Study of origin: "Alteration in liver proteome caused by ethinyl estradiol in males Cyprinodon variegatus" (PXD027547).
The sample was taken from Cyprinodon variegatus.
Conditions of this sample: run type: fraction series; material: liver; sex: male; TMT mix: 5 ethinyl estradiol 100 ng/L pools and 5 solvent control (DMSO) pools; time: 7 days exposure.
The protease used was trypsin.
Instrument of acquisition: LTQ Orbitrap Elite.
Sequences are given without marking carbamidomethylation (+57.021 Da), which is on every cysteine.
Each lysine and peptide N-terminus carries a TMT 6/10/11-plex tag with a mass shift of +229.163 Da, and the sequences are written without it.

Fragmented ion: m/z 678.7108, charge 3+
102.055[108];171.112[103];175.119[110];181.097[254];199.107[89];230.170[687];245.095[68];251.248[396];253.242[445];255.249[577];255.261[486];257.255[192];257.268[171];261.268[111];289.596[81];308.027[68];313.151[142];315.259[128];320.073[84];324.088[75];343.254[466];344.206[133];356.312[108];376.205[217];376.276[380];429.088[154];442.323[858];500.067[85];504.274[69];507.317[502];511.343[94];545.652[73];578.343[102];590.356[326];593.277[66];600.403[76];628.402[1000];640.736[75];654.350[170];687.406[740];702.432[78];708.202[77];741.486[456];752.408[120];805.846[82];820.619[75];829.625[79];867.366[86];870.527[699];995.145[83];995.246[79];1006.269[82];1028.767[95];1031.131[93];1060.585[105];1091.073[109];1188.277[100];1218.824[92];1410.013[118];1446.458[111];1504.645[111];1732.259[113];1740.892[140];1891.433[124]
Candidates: {"LVWLETPTNPM[+15.9949]MK": "98%"}
Chemical formula: C87[13C]8H154N18[15N]2O24S2; Error: +0.5 ppm; Intensity explained: 53%; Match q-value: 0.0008; Observed mass: 2033.111 Da
Labelled peaks:
* 628.402 = b3
* 442.323 = b2
* 687.406 = y4-CH4SO
* 870.527 = b5
* 230.170 = cleaved tag
* 507.317 = y2
* 343.254 = b1
* 741.486 = b4
* 376.276 = y1
* 590.356 = y3-CH4SO
* 376.205 = y4^2
* 654.350 = y3
* 313.151 = PTN internal
* 344.206 = y4-CH4SO^2
* 315.259 = a1
* 102.055 = Imm-E
* 600.403 = a3